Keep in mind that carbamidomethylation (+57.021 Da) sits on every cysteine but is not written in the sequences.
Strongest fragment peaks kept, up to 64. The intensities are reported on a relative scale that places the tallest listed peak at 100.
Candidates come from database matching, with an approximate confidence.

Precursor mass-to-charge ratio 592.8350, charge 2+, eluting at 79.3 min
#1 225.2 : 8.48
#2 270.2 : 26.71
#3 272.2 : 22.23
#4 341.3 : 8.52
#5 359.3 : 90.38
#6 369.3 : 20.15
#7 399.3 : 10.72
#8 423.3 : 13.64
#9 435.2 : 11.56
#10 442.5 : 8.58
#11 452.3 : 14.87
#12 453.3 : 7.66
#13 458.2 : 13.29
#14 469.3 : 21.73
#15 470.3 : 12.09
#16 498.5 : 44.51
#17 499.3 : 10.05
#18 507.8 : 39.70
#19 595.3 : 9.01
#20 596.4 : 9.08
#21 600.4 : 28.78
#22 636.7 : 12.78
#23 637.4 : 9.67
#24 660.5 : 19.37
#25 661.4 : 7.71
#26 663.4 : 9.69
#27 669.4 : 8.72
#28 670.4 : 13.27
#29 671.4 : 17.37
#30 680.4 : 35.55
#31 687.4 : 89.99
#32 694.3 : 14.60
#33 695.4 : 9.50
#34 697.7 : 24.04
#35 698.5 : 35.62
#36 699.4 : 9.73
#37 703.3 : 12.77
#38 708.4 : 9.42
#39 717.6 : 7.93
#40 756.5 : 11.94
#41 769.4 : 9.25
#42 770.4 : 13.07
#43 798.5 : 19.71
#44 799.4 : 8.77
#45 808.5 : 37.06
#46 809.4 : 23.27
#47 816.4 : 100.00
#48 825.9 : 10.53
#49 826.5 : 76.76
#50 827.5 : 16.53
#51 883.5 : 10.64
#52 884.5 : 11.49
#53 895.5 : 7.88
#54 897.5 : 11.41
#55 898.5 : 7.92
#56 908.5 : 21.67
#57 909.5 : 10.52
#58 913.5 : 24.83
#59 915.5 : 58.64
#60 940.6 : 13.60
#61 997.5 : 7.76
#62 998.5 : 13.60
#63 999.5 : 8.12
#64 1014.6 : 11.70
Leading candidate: GIVVESIQSPR [high, 99%]
Elemental formula: C51H89N15O17
Monoisotopic mass: 1183.6561 Da
Explained intensity: 64%
Cleavages seen: 8 of 10
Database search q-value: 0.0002
Protein match: Sco1/SenC family protein (Bd3223, Q6MID8)
Position in protein: 191-201
Protein's organism: Bdellovibrio bacteriovorus
Stretches of unproven order: G1-I2, P10-R11
Peak labels:
* 270.2 = b3
* 272.2 = y2
* 341.3 = a4
* 359.3 = y3
* 369.3 = b4
* 458.2 = y8²⁺
* 469.3 = y4-H2O
* 507.8 = y9²⁺
* 600.4 = y5
* 669.4 = y6-H2O
* 670.4 = y6-NH3 or a7
* 680.4 = b7-H2O
* 687.4 = y6
* 698.5 = b7
* 699.4 = b7 13C
* 798.5 = y7-H2O or a8
* 808.5 = b8-H2O
* 809.4 = b8-H2O 13C
* 816.4 = y7
* 826.5 = b8
* 827.5 = b8 13C
* 895.5 = b9-H2O
* 913.5 = b9
* 915.5 = y8
* 997.5 = y9-NH3
* 1014.6 = y9

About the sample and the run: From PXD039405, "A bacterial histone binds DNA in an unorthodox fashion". Sample details: organism: Bdellovibrio bacteriovorus; material: cells; extract: sucrose gradient top fraction (soluble cytosolic proteins); method: LTQ Orbitrap Velos, CID, 120 min stepped gradient. The proteins were cleaved with trypsin. These are CID spectra. Fragment masses are of low resolution, good to about 0.5 m/z.